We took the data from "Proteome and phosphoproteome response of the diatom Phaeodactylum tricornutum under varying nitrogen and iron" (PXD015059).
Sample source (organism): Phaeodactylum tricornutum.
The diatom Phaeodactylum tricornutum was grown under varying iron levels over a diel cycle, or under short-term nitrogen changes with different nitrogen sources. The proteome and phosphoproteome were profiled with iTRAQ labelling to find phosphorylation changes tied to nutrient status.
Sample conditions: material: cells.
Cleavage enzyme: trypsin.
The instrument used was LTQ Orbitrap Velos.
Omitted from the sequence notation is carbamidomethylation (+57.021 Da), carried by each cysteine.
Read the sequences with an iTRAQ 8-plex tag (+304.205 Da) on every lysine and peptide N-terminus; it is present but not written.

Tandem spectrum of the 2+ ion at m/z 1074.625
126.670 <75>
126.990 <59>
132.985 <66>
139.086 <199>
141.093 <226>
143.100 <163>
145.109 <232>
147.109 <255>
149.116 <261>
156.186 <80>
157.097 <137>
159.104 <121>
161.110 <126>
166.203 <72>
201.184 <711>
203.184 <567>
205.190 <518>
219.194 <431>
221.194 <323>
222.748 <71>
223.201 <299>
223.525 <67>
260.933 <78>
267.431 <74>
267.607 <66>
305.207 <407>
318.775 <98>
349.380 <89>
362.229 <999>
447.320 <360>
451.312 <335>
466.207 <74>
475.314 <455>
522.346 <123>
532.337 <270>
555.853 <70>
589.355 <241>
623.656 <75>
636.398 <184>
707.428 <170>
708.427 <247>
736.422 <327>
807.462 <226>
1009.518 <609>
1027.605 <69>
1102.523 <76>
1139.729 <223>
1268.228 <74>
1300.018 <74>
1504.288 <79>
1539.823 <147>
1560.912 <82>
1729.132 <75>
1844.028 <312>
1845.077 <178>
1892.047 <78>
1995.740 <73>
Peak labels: 305.207 [cleaved tag], 362.229 [b1+], 447.320 [a2+], 451.312 [y1+], 475.314 [b2+], 522.346 [y2+], 532.337 [b3+], 589.355 [b4+], 636.398 [y3+], 707.428 [y4+], 708.427 [a5+], 736.422 [b5+], 807.462 [b6+], 1009.518 [b8+], 1139.729 [y5+]
ID: GLGGFASDKANAK (confident, 99%)
Modified residues: only the fixed ones
Chemical formula: C74[13C]21H158N25[15N]3O27
Explained intensity: 43%
Bonds covered: 11 of 12
Species: Phaeodactylum tricornutum
Residues the ladder does not order: S7-D8